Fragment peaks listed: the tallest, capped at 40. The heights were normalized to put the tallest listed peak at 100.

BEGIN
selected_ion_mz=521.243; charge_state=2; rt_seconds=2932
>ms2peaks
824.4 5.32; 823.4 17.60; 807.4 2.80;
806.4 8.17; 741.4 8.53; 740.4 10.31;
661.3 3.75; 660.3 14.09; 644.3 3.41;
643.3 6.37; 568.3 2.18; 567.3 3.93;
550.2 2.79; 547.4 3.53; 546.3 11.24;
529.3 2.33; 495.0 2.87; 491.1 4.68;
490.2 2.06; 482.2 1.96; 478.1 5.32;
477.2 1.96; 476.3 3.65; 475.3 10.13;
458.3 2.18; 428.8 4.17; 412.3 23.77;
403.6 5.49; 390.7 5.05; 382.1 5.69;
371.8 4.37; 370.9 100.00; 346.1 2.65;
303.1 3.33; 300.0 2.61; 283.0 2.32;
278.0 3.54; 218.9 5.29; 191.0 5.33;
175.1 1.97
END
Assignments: 175.1 -> y1+, 218.9 -> b2+, 346.1 -> y2+, 382.1 -> b3+, 412.3 -> y6++, 458.3 -> y3-NH3+, 475.3 -> y3+, 476.3 -> y3+ 13C, 529.3 -> y4-NH3+, 546.3 -> y4+, 547.4 -> y4+ 13C, 550.2 -> b5-NH3+, 567.3 -> b5+, 643.3 -> y5-NH3+, 644.3 -> y5-NH3+ 13C, 660.3 -> y5+, 661.3 -> y5+ 13C, 806.4 -> y6-NH3+, 807.4 -> y6-NH3+ 13C, 823.4 -> y6+, 824.4 -> y6+ 13C
Match: SMYNAEK[Carbamyl]R, highly likely
Molecular formula: C42H68N14O15S; Bond coverage: 6 of 7; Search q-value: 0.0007

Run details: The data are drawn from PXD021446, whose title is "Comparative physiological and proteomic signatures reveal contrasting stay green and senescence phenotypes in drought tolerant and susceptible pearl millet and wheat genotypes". The study's record names Triticum aestivum and [Pennisetum] glaucum subsp. monodii. Experimental condition: extract: total protein, SDS-PAGE pre-fractionated, in-gel tryptic digest. Peptides were generated by digestion with trypsin. For these measurements the instrument was LTQ Orbitrap Elite and fragmentation was done by CID. The fragment scans are low resolution (about ±0.5 m/z).